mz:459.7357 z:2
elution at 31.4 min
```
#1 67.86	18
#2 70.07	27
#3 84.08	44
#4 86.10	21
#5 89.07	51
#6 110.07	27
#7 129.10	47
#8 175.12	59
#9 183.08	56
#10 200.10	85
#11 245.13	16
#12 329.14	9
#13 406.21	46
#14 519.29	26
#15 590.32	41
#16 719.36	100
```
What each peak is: y1 +R 175.12, y4 +SSG 406.21, y5 +I 519.29, y6 +A 590.32, y7 +E 719.36, b2 +AQ 200.10, b3 +E 329.14, b2-NH3 183.08, imm L/I 86.10
Likeliest peptide: AQEAISSGR
Est. probability: 99%
Mods: none
Theoretical neutral mass: 917.4567 Da
Precursor mass error: +0.2 ppm
Backbone bonds with an ion: 5 of 8
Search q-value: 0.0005
From protein: Acetyl-CoA acetyltransferase (PP_2215, Q88KS4)
Position in protein: 191-199

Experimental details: organism=Pseudomonas putida KT2440. The sample: strain: PaW85 (KT2440 isogenic); material: whole cells; genotype: wild type; medium: M9 glucose + casamino acids; time: mid-log phase. Cleaved with trypsin. Source instrument: LTQ Orbitrap XL.